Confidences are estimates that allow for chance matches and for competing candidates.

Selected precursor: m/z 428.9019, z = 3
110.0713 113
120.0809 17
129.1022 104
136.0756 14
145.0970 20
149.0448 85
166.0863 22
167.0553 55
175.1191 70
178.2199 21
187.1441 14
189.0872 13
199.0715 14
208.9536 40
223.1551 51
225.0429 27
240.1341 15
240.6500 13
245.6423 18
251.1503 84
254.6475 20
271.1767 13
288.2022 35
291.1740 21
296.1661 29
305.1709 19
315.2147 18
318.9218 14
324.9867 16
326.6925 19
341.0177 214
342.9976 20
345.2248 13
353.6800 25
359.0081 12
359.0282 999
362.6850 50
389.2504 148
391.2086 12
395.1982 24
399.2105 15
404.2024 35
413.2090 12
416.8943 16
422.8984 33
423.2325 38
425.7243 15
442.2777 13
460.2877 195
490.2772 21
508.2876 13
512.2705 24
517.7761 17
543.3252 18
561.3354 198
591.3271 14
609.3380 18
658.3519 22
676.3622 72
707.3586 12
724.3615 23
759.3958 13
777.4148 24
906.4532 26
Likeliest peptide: HLKETDTATLR 99%
Molecular formula: C54H93N17O19 | Theoretical neutral mass: 1283.6834 Da | Explained intensity: 43% | From protein: Nesprin-2 (SYNE2, Q8WXH0) | Species: Homo sapiens | Neutral mass: 1283.684 Da
Annotation:
mz,ion
175.1191,y1 +R
288.2022,y2 +L
389.2504,y3 +T
460.2877,y4 +A
561.3354,y5 +T
676.3622,y6 +D
777.4148,y7 +T
906.4532,y8 +E
517.7761,y9²⁺ +K
251.1503,b2 +HL
508.2876,b4 +KE
254.6475,b4²⁺
609.3380,b5 +T
305.1709,b5²⁺
724.3615,b6 +D
362.6850,b6²⁺
413.2090,b7²⁺ +T
271.1767,y2-NH3
442.2777,y4-H2O
543.3252,y5-H2O
658.3519,y6-H2O
759.3958,y7-H2O
490.2772,b4-H2O
245.6423,b4-H2O²⁺
591.3271,b5-H2O
296.1661,b5-H2O²⁺
353.6800,b6-H2O²⁺
404.2024,b7-H2O²⁺
223.1551,a2
422.8984,precursor-H2O³⁺
110.0713,immonium H
423.2325,precursor-H2O³⁺ M+1

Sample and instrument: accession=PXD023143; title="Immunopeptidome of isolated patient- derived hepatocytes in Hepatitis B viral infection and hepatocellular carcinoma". The sample is from Homo sapiens. Recorded for this sample: extract: HLA-I bound peptides (immunoprecipitation). The peptides were analyzed without enzymatic digestion. These are HCD spectra acquired on Orbitrap Fusion Lumos.